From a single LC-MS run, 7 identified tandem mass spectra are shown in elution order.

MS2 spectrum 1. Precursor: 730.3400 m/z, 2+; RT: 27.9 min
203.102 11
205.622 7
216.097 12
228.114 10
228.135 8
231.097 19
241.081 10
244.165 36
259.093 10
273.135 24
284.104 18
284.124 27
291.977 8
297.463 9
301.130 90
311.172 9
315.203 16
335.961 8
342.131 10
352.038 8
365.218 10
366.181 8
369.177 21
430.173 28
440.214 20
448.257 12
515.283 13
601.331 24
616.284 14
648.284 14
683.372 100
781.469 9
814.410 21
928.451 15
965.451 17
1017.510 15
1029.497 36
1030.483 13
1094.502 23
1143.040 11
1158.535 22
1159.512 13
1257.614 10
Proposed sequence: ATEETNMPAAEAPK (99%)
Chemical formula: C60H98N16O24S
Monoisotopic mass: 1458.6661 Da
Cleavages seen: 8 of 13
Species: Chlorobaculum tepidum
Order taken from the database: A1-E3, P8-A9, A10-E11, P13-K14
Labelled peaks: 244.165 (y(2)); 315.203 (y(3)); 515.283 (y(5)); 683.372 (y(7)); 814.410 (y(8)); 928.451 (y(9)); 1029.497 (y(10)); 1158.535 (y(11)); 284.124 (b(3)-18); 369.177 (internal PAAE); 440.214 (internal PAAEA)

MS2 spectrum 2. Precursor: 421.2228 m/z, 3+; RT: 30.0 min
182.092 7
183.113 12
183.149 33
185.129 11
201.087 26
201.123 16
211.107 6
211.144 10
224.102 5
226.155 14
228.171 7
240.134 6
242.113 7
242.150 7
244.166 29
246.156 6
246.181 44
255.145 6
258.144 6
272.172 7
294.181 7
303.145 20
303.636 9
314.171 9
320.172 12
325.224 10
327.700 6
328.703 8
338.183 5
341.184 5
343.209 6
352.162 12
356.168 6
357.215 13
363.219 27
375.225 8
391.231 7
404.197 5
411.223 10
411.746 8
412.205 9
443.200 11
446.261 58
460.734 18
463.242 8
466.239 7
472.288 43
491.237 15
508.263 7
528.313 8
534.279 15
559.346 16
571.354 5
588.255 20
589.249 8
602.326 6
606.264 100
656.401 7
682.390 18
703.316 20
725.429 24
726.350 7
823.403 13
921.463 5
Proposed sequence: YRNGDPIAEVK (99%)
Chemical formula: C55H88N16O18
Monoisotopic mass: 1260.6463 Da
Cleavages seen: 7 of 10
Species: Chlorobaculum tepidum
Order taken from the database: Y1-R2, N3-G4, V10-K11
Labelled peaks: 246.181 (y(2)); 375.225 (y(3)); 446.261 (y(4)); 559.346 (y(5)); 656.401 (y(6)); 328.703 (y(6)^2+); 320.172 (b(2)); 491.237 (b(4)); 606.264 (b(5)); 303.636 (b(5)^2+); 703.316 (b(6)); 352.162 (b(6)^2+); 228.171 (y(2)-18); 357.215 (y(3)-18); 303.145 (b(2)-17); 588.255 (b(5)-18); 463.242 (a(4)); 183.149 (internal PI-28); 185.129 (internal IA); 201.087 (internal AE); 211.144 (internal PI); 314.171 (internal IAE); 411.223 (internal PIAE); 443.200 (internal RNGD)

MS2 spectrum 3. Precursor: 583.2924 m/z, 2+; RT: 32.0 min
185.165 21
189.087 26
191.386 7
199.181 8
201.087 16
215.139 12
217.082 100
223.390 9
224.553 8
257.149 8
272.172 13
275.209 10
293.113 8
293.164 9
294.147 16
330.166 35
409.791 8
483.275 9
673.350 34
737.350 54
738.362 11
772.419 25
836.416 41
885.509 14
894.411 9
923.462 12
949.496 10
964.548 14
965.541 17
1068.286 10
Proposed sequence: SELVGDASLM(+15.99)K (90%)
Chemical formula: C48H84N12O19S
Monoisotopic mass: 1164.5696 Da
Cleavages seen: 4 of 10
Species: Chlorobaculum tepidum
Order taken from the database: S1-E2, G5-L9, M10-K11
Labelled peaks: 294.147 (y(2)); 737.350 (y(7)); 836.416 (y(8)); 949.496 (y(9)); 217.082 (b(2)); 330.166 (b(3)); 673.350 (y(7)-64); 772.419 (y(8)-64); 189.087 (a(2))

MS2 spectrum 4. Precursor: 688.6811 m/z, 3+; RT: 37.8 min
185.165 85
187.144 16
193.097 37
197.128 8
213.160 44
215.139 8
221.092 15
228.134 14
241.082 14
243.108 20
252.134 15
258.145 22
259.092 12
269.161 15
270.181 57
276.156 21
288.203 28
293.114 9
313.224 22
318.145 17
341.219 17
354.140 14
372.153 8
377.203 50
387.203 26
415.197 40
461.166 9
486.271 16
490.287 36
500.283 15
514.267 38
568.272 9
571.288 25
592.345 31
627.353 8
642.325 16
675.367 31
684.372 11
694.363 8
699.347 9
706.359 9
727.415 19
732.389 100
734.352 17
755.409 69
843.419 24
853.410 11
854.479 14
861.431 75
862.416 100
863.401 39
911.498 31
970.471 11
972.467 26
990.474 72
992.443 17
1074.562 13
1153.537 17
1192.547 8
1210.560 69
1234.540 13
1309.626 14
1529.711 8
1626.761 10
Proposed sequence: LVGAPPGYVGYEEGGQLTEK (99%)
Chemical formula: C93H142N22O31
Monoisotopic mass: 2063.0211 Da
Cleavages seen: 16 of 19
Species: Chlorobaculum tepidum
Order taken from the database: L1-V2, G15-Q16, E19-K20
Labelled peaks: 276.156 (y(2)); 377.203 (y(3)); 490.287 (y(4)); 675.367 (y(6)); 732.389 (y(7)); 861.431 (y(8)); 990.474 (y(9)); 1153.537 (y(10)); 1210.560 (y(11)); 1309.626 (y(12)); 1529.711 (y(14)); 1626.761 (y(15)); 862.416 (y(16)^2+); 213.160 (b(2)); 270.181 (b(3)); 341.219 (b(4)); 592.345 (b(7)); 755.409 (b(8)); 854.479 (b(9)); 911.498 (b(10)); 1074.562 (b(11)); 258.145 (y(2)-18); 843.419 (y(8)-18); 972.467 (y(9)-18); 568.272 (y(10)-18^2+); 1192.547 (y(11)-18); 853.410 (y(16)-18^2+); 185.165 (a(2)); 313.224 (a(4)); 727.415 (a(8)); 187.144 (internal LT-28); 193.097 (internal GY-28); 197.128 (internal LT-18); 215.139 (internal LT); 221.092 (internal GY); 228.134 (internal VGA); 241.082 (internal EE-18); 243.108 (internal GGQ); 252.134 (internal PPG); 259.092 (internal EE); 293.114 (internal YE); 318.145 (internal PGY); 372.153 (internal EGGQ); 415.197 (internal PPGY); 514.267 (internal PPGYV); 571.288 (internal PPGYVG)

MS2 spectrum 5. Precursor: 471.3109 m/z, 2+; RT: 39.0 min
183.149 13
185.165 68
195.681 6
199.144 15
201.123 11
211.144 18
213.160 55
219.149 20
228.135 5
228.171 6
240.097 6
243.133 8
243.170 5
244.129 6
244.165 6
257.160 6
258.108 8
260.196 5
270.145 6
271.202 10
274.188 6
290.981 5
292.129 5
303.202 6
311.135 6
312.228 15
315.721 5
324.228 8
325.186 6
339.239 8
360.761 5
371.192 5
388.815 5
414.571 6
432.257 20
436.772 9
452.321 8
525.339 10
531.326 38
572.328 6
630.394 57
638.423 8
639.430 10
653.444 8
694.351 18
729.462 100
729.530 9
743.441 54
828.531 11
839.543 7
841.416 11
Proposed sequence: IVVVVGSIR (99%)
Chemical formula: C43H80N12O11
Monoisotopic mass: 940.6070 Da
Cleavages seen: 5 of 8
Species: Chlorobaculum tepidum
Order taken from the database: G6-R9
Labelled peaks: 432.257 (y(4)); 531.326 (y(5)); 630.394 (y(6)); 729.462 (y(7)); 828.531 (y(8)); 213.160 (b(2)); 312.228 (b(3)); 257.160 (y(5)-18^2+); 185.165 (a(2)); 199.144 (internal VV); 201.123 (internal SI); 244.129 (internal VGS)

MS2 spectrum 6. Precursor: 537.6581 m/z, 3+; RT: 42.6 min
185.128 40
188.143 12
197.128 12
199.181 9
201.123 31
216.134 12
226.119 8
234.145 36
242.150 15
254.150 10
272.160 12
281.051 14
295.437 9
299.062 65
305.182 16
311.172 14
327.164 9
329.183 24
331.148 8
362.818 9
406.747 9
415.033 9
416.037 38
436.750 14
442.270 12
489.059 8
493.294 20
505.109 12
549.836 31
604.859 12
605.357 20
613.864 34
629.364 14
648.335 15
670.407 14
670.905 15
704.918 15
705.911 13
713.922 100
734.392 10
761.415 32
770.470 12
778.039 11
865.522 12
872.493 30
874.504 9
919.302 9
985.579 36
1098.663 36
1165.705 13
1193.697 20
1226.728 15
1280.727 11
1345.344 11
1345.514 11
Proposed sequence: ALSLQLLSRPNIASK (99%)
Chemical formula: C71H127N21O21
Monoisotopic mass: 1609.9515 Da
Cleavages seen: 11 of 14
Species: Chlorobaculum tepidum
Order taken from the database: S8-R9, P10-N11, S14-K15
Labelled peaks: 234.145 (y(2)); 305.182 (y(3)); 629.364 (y(6)); 872.493 (y(8)); 436.750 (y(8)^2+); 985.579 (y(9)); 493.294 (y(9)^2+); 1098.663 (y(10)); 549.836 (y(10)^2+); 1226.728 (y(11)); 613.864 (y(11)^2+); 670.407 (y(12)^2+); 713.922 (y(13)^2+); 770.470 (y(14)^2+); 185.128 (b(2)); 272.160 (b(3)); 1193.697 (b(11)); 216.134 (y(2)-18); 201.123 (y(4)-17^2+); 604.859 (y(11)-18^2+); 605.357 (y(11)-17^2+); 704.918 (y(13)-18^2+); 254.150 (b(3)-18); 1165.705 (a(11)); 242.150 (internal LQ); 311.172 (internal SLQ-18); 329.183 (internal SLQ); 670.905 (y(12)^2+ isotope)

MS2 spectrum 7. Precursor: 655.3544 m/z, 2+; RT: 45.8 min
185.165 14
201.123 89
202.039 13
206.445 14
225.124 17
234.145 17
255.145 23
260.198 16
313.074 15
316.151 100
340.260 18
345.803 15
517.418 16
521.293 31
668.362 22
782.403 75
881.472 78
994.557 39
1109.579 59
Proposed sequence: SLDLVNFSLSSK (99%)
Chemical formula: C58H96N14O20
Monoisotopic mass: 1308.6925 Da
Cleavages seen: 7 of 11
Species: Chlorobaculum tepidum
Order taken from the database: S1-L2, S8-S10, S11-K12
Labelled peaks: 234.145 (y(2)); 521.293 (y(5)); 668.362 (y(6)); 782.403 (y(7)); 881.472 (y(8)); 994.557 (y(9)); 1109.579 (y(10)); 201.123 (b(2)); 316.151 (b(3))

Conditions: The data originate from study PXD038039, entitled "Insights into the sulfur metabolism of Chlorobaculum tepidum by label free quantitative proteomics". Species sampled: Chlorobaculum tepidum TLS. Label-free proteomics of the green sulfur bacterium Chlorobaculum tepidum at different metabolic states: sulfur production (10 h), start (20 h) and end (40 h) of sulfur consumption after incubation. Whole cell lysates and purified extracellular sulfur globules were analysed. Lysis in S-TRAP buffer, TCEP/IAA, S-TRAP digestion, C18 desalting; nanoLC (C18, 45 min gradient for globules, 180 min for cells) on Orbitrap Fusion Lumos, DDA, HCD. Experimental condition: material: extracellular sulfur globules; time: 20 hours post incubation. Digest: trypsin. Fragmentation | HCD.